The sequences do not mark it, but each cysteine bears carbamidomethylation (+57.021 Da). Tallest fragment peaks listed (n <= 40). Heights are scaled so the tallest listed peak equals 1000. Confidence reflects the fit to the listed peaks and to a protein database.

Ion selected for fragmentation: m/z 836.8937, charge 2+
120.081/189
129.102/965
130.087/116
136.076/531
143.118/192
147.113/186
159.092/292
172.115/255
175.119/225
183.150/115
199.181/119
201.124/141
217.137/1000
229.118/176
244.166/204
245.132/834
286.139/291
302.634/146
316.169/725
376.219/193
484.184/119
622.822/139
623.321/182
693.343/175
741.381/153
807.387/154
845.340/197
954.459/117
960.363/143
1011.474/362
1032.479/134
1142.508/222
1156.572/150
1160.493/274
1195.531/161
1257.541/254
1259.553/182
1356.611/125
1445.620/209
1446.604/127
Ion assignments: 136.076 imm(Y); 1160.493 y10; 175.119 y1; 1445.620 y13; 845.340 y7; 1259.553 y11; 960.363 y8
Ranking:
1. KVGEVTVDMMYGGMR (prob. 90%)
Theoretical neutral mass: 1671.7783 Da
Error: -3.2 ppm
Share of listed intensity explained: 17%
Stretches of unproven order: K1-V2, G3-E4, T6-V7, M9-M14
Probable second peptide in the scan: MLAVDMGFNSTETQK (2+), giving 147.113 y1; 245.132 b2; 316.169 b3; 376.219 y3; 693.343 y6; 807.387 y7; 1011.474 y9; 1142.508 y10; 1257.541 y11; 1356.611 y12

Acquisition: The sample material stems from Echinococcus multilocularis. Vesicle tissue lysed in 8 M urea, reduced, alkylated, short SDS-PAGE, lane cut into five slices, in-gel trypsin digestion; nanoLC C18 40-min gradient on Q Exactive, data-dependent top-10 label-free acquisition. Sample conditions: material: metacestode vesicle tissue; method: nanoLC C18, Q Exactive, data-dependent label-free. Proteolysis was carried out with trypsin. Fragmentation used: HCD.